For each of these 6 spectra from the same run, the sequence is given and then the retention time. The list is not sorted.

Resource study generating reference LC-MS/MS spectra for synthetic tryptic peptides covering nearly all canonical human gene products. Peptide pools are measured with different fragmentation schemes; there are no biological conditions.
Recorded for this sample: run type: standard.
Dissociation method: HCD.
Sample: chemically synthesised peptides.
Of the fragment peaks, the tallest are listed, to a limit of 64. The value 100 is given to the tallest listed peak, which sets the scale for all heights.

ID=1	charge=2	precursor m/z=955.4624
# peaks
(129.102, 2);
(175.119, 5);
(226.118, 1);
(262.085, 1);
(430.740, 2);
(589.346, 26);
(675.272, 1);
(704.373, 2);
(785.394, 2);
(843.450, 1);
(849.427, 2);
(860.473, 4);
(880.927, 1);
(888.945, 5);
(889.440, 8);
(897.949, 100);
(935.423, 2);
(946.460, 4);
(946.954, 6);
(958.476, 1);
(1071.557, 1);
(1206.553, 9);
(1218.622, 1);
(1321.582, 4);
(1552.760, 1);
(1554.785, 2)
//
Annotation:
175.12 → y1+
589.35 → y5+
704.37 → y6+
860.47 → y7+
785.39 → y13++
849.43 → y14++
897.95 → y15++
675.27 → b6+
935.42 → b8+
1206.55 → b10+
1321.58 → b11+
843.45 → y7-NH3+
958.48 → y8-NH3+
1071.56 → y9-NH3+
1218.62 → y10-NH3+
1552.76 → y13-NH3+
888.95 → y15-H2O++
889.44 → y15-NH3++
946.46 → precursor-H2O++
946.95 → precursor-NH3++
226.12 → int. PQ
Shortlist:
* DPQGNYFIDRDGPLFR (confidence 0.99)
tR = 42.0 min

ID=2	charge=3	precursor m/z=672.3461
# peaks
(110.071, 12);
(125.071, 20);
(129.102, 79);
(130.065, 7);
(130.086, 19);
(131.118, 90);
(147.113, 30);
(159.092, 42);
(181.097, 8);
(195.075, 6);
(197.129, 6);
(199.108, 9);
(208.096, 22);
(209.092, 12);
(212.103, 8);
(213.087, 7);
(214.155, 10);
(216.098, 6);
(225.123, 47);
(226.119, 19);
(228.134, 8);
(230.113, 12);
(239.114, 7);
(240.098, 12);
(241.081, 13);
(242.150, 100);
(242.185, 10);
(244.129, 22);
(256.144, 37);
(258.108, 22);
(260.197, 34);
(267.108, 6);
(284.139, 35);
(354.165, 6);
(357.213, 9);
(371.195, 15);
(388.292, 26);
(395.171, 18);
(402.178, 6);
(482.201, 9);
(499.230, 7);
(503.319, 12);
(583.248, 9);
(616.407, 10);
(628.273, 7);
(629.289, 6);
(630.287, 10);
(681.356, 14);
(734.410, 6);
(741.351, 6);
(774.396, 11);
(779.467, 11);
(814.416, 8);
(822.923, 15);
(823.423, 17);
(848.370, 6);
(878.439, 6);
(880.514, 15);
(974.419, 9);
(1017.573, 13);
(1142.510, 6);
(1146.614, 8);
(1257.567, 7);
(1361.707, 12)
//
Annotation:
147.11 → y1+
260.20 → y2+
388.29 → y3+
503.32 → y4+
616.41 → y5+
779.47 → y6+
880.51 → y7+
1017.57 → y8+
1146.61 → y9+
1361.71 → y11+
681.36 → y11++
774.40 → y12++
822.92 → y13++
242.15 → b2+
371.20 → b3+
741.35 → b6+
129.10 → y1-H2O+
130.09 → y1-NH3+
242.19 → y2-H2O+
814.42 → y13-NH3++
878.44 → y14-H2O++
225.12 → b2-NH3+
354.17 → b3-NH3+
214.16 → a2+
216.10 → int. SQ
230.11 → int. QE-CO
239.11 → int. HT
240.10 → int. QE-H2O
244.13 → int. DK
256.14 → int. PW-CO
258.11 → int. QE
267.11 → int. EH
284.14 → int. PW
357.21 → int. LDK
395.17 → int. QEH
402.18 → int. WSQ
482.20 → int. SQEH
499.23 → int. PWSQ
628.27 → int. PWSQE
110.07 → immonium H
159.09 → immonium W
823.42 → y13++ isotope
Shortlist:
* LQEPWSQEHTYLDKLK (confidence 0.99)
tR = 35.5 min

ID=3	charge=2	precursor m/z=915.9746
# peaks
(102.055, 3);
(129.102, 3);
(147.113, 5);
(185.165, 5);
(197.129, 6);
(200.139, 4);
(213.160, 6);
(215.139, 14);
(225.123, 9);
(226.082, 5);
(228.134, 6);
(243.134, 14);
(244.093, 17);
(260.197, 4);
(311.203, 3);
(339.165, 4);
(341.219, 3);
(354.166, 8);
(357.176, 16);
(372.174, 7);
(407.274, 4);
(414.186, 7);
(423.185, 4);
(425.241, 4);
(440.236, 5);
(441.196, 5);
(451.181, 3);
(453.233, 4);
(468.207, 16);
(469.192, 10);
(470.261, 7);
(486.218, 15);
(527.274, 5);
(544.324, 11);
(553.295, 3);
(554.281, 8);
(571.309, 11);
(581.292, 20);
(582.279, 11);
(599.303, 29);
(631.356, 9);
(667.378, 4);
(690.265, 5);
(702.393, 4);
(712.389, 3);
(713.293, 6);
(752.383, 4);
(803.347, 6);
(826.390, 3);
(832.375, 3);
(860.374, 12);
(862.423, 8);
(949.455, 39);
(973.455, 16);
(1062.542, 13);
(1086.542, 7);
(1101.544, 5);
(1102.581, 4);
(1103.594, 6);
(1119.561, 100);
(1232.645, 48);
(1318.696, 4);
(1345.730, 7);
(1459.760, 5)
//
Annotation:
147.11 → y1+
260.20 → y2+
544.32 → y4+
631.36 → y5+
702.39 → y6+
862.42 → y7+
949.46 → y8+
1062.54 → y9+
1119.56 → y10+
1232.65 → y11+
1345.73 → y12+
1459.76 → y13+
243.13 → b2+
372.17 → b3+
486.22 → b4+
599.30 → b5+
712.39 → b6+
129.10 → y1-H2O+
1101.54 → y10-H2O+
225.12 → b2-H2O+
354.17 → b3-H2O+
468.21 → b4-H2O+
469.19 → b4-NH3+
581.29 → b5-H2O+
582.28 → b5-NH3+
752.38 → b7-NH3+
102.06 → a1+
215.14 → a2+
571.31 → a5+
200.14 → int. NL-CO
226.08 → int. EN-H2O
228.13 → int. NL
244.09 → int. EN
339.17 → int. LEN-H2O
341.22 → int. NLI
357.18 → int. LEN
470.26 → int. LENL
Shortlist:
* ELENLIGISC(+57.02)ASHFLK (confidence 0.99)
tR = 47.0 min

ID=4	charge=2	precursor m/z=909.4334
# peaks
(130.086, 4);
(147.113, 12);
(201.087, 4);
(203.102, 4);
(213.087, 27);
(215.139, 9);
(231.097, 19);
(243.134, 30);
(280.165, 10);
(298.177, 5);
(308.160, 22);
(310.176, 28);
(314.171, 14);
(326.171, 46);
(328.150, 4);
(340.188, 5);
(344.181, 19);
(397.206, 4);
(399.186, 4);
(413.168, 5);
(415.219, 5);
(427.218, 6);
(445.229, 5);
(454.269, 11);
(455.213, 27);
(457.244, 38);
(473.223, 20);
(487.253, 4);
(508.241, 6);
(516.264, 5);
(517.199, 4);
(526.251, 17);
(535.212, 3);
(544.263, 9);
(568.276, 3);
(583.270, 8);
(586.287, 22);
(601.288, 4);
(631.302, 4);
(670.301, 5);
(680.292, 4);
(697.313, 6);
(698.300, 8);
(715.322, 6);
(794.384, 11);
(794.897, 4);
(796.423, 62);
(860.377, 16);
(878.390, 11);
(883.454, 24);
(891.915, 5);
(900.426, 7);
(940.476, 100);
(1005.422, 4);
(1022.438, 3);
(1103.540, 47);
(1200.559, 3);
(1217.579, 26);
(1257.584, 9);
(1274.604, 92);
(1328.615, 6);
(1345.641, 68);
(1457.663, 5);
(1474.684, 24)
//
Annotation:
147.11 → y1+
310.18 → y2+
457.24 → y3+
586.29 → y4+
796.42 → y6+
883.45 → y7+
940.48 → y8+
1103.54 → y9+
1217.58 → y10+
1274.60 → y11+
1345.64 → y12+
1474.68 → y13+
794.38 → y14++
231.10 → b2+
344.18 → b3+
473.22 → b4+
544.26 → b5+
601.29 → b6+
715.32 → b7+
878.39 → b8+
1022.44 → b10+
130.09 → y1-NH3+
568.28 → y4-H2O+
1200.56 → y10-NH3+
1257.58 → y11-NH3+
1328.62 → y12-NH3+
1457.66 → y13-NH3+
213.09 → b2-H2O+
326.17 → b3-H2O+
455.21 → b4-H2O+
526.25 → b5-H2O+
583.27 → b6-H2O+
697.31 → b7-H2O+
698.30 → b7-NH3+
860.38 → b8-H2O+
1005.42 → b10-NH3+
203.10 → a2+
445.23 → a4+
516.26 → a5+
900.43 → precursor-H2O++
201.09 → int. EA
215.14 → int. TL
243.13 → int. LE
280.17 → int. SPL-H2O
298.18 → int. SPL
314.17 → int. LEA
340.19 → int. PLE
415.22 → int. TLEA
427.22 → int. SPLE
487.25 → int. PLEF
Shortlist:
* ETLEAGNYGSPLEFYK (confidence 0.99)
tR = 42.6 min

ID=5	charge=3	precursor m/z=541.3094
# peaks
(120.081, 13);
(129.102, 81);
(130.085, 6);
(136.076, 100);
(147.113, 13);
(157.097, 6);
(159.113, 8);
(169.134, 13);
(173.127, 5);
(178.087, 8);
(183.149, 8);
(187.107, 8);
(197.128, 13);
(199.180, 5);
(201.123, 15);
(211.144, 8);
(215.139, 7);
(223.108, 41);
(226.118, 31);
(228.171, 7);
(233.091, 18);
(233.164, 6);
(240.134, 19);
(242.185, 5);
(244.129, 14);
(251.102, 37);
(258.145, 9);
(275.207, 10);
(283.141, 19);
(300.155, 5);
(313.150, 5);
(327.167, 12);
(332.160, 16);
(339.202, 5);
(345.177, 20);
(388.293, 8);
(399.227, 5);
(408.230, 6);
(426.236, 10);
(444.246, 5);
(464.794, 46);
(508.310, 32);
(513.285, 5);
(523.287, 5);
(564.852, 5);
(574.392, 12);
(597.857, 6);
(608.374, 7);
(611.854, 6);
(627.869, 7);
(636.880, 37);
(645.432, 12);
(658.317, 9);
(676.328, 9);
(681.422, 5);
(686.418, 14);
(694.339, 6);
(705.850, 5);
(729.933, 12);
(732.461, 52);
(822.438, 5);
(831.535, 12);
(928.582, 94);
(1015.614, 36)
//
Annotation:
147.11 → y1+
275.21 → y2+
388.29 → y3+
574.39 → y5+
645.43 → y6+
732.46 → y7+
831.54 → y8+
928.58 → y9+
464.79 → y9++
1015.61 → y10+
508.31 → y10++
564.85 → y11++
608.37 → y12++
636.88 → y13++
686.42 → y14++
729.93 → y15++
251.10 → b2+
694.34 → b7+
129.10 → y1-H2O+
130.09 → y1-NH3+
627.87 → y13-H2O++
233.09 → b2-H2O+
332.16 → b3-H2O+
676.33 → b7-H2O+
223.11 → a2+
157.10 → int. VG
159.11 → int. SV-CO
169.13 → int. PV-CO
173.13 → int. SL-CO
187.11 → int. SV
197.13 → int. PV
201.12 → int. SL
226.12 → int. SVG-H2O
240.13 → int. GSL-H2O
242.19 → int. LK
244.13 → int. SVG
258.15 → int. GSL
345.18 → int. GSLS
136.08 → immonium Y
Shortlist:
* YSVGSLSPVSASVLKK (confidence 0.99)
tR = 35.0 min

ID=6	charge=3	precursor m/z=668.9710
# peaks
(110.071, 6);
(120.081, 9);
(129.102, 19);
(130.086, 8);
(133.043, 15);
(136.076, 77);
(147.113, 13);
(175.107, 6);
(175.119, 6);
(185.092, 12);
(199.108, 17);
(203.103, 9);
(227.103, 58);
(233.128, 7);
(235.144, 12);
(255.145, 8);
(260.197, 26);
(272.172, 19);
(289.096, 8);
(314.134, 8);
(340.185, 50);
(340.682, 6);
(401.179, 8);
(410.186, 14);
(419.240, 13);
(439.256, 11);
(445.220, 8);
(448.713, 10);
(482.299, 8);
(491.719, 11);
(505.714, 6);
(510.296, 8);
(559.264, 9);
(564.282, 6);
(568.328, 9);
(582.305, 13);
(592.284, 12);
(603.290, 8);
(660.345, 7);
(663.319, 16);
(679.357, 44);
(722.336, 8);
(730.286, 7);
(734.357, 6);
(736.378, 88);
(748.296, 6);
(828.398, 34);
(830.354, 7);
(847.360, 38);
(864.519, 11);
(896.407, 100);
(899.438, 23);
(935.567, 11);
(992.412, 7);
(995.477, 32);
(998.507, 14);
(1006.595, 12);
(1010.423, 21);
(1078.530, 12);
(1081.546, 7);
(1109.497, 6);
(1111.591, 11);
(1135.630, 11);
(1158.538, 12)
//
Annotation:
175.12 → y1+
272.17 → y2+
419.24 → y3+
582.31 → y4+
679.36 → y5+
340.19 → y5++
736.38 → y6+
896.41 → y7+
448.71 → y7++
995.48 → y8+
1158.54 → y9+
289.10 → b2+
748.30 → b6+
847.36 → b7+
1010.42 → b8+
505.71 → b8++
1109.50 → b9+
255.15 → y2-NH3+
730.29 → b6-H2O+
992.41 → b8-H2O+
133.04 → a1+
120.08 → immonium F
136.08 → immonium Y
Shortlist:
* C(+57.02)QKEDSVYVC(+57.02)GPYFPR (confidence 0.99)
tR = 34.7 min